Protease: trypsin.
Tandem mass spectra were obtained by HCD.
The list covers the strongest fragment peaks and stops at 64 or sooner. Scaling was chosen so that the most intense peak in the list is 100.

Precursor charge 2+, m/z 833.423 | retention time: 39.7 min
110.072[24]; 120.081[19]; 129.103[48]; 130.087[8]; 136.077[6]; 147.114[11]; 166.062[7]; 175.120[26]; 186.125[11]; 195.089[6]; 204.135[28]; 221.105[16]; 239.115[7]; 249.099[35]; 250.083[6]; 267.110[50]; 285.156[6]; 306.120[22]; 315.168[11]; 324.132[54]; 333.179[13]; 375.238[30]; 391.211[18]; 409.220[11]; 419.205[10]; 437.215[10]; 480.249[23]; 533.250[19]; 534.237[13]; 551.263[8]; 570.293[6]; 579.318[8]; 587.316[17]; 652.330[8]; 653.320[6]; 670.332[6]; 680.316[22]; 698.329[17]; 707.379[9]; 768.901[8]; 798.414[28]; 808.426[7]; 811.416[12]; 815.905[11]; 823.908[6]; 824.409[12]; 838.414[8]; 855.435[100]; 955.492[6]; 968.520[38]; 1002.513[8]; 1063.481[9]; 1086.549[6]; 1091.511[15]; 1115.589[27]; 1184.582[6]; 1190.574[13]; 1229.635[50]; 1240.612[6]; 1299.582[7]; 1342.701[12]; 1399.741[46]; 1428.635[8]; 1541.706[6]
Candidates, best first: {"EHGINFIGPNPDSIR": "firm, 99%"}
Molecular formula: C73H112N22O23 | Calculated monoisotopic mass: 1664.8271 Da | Intensity explained: 66% | Backbone bonds with an ion: 11 of 14 | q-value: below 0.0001
Peak assignments: imm. H 110.07 | imm. F 120.08 | y1 175.12 | internal HG 195.09 | a2 239.12 | b2-18 249.10 | b2 267.11 | internal GIN 285.16 | b3-18 306.12 | b3 324.13 | y3 375.24 | a4 409.22 | b4-18 419.21 | b4 437.22 | b5-18 533.25 | b5-17 534.24 | b5 551.26 | y5-17 570.29 | y5 587.32 | a6 670.33 | b6-18 680.32 | b6 698.33 | y14(2+) 768.90 | y7 798.41 | b7 811.42 | y8-17 838.41 | y8 855.44 | y9 968.52 | y10 1115.59 | y11 1229.64 | y13 1399.74